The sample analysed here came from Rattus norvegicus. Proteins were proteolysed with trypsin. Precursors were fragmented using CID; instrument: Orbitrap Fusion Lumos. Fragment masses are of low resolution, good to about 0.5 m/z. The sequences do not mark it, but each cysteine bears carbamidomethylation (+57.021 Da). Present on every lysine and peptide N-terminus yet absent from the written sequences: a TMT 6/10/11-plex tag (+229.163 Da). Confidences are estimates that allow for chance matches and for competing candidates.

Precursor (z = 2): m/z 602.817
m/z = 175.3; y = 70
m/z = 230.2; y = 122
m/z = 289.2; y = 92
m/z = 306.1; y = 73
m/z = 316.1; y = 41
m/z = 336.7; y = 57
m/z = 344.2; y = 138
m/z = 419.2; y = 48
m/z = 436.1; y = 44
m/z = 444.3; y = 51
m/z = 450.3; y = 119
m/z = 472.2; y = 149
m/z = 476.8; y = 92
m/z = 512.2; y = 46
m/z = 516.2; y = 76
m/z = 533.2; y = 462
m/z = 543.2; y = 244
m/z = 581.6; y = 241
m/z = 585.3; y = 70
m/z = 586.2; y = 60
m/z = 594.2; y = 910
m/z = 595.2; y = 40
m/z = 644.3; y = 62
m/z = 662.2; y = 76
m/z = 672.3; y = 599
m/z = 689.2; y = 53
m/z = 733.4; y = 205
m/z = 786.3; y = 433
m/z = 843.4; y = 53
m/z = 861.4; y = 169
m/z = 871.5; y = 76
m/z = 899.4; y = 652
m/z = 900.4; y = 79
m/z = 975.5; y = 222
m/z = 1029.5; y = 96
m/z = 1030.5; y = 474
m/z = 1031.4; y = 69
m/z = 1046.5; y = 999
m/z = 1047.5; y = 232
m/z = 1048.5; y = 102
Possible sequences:
1. NQAENIMR (near certain, 99%)
Formula: C46[13C]4H86N15[15N]O16S
Calculated monoisotopic mass: 1203.6233 Da
Bonds covered: 7 of 7
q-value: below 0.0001
From protein: Dipeptidase 1 (Dpep1, P31430)
Location: 21-28
Organism: Rattus norvegicus
Neutral mass: 1203.619 Da
Order taken from the database: none
Peak labels: [(175.3, "y1"), (289.2, "y2-NH3"), (306.1, "y2"), (316.1, "a1"), (344.2, "b1"), (419.2, "y3"), (444.3, "a2"), (472.2, "b2"), (516.2, "y4-NH3"), (533.2, "y4"), (543.2, "b3"), (594.2, "p-H2O++"), (662.2, "y5"), (672.3, "b4"), (733.4, "y6"), (786.3, "b5"), (843.4, "y7-H2O"), (861.4, "y7"), (871.5, "a6"), (899.4, "b6"), (900.4, "b6 M+1"), (1030.5, "b7"), (1031.4, "b7 M+1")]